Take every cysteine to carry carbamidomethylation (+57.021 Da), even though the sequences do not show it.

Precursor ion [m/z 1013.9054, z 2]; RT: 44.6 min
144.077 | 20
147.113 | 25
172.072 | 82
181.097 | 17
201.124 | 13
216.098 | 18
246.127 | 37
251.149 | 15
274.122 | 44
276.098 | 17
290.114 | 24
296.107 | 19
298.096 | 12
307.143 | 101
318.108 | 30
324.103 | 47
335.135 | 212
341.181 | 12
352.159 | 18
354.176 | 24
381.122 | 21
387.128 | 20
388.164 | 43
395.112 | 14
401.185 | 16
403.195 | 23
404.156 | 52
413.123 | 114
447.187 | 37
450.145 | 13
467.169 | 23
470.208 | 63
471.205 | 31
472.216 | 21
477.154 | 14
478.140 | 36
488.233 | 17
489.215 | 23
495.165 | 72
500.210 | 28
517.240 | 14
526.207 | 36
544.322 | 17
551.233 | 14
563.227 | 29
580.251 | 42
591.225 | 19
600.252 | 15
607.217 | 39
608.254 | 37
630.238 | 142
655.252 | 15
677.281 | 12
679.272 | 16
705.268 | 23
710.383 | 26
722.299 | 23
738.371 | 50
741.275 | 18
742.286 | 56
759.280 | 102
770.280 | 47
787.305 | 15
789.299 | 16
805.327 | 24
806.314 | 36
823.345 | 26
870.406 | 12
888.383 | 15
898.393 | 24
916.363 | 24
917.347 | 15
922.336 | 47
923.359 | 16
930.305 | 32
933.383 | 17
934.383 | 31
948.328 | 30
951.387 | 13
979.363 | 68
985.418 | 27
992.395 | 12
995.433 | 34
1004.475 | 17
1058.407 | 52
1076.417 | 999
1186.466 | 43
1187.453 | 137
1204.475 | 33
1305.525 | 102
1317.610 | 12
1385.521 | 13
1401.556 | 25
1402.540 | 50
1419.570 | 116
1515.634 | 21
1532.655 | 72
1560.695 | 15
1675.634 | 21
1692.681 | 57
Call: NGYCLNTQPGYECYCK
Confidence in the match: 0.99
Modifications: only the fixed ones
Chemical formula: C85H123N23O29S3
Intensity explained: 76%
From protein: Latent-transforming growth factor beta-binding protein 1 (Ltbp1, Q8CG19)
Organism: Mus musculus
Residues whose order the peaks leave open: N1-G2
Explained peaks:
1076.417 → y8
335.135 → b3
630.238 → y4
1187.453 → y9-NH3
1419.570 → y11
1305.525 → y10
759.280 → y5
307.143 → y2
172.072 → b2
1532.655 → y12
495.165 → b4
979.363 → y7
470.208 → y3
1692.681 → y13
1058.407 → y8-H2O
1402.540 → y11-NH3
770.280 → internal PGYECY
922.336 → y6
324.103 → internal YC
274.122 → internal CL
388.164 → internal CLN
1186.466 → y9-H2O
580.251 → a5
607.217 → internal PGYEC
608.254 → b5
447.187 → internal PGYE
246.127 → internal CL-CO
806.314 → b7-NH3
478.140 → b4-NH3
1204.475 → y9
934.383 → b8-NH3
318.108 → b3-NH3
823.345 → b7
147.113 → y1
1401.556 → y11-H2O
290.114 → y2-NH3
805.327 → b7-H2O
467.169 → a4
705.268 → b6-NH3
722.299 → b6
489.215 → internal CLNT
1675.634 → y13-NH3
1515.634 → y12-NH3
381.122 → internal GYC
144.077 → a2
591.225 → b5-NH3
296.107 → internal YC-CO
741.275 → y5-H2O
216.098 → internal NT
933.383 → b8-H2O
477.154 → b4-H2O
951.387 → b8

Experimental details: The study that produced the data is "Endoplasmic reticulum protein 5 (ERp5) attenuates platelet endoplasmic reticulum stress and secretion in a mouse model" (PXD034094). The sample under study is from Mus musculus. Recorded for this sample: genotype: wild type; material: platelet releasate; treatment: thrombin 0.5 U/ml; time: 5 min; sex: male. Enzymatic digestion was performed using trypsin. Peptides were fragmented with HCD and the spectra were recorded on Q Exactive HF.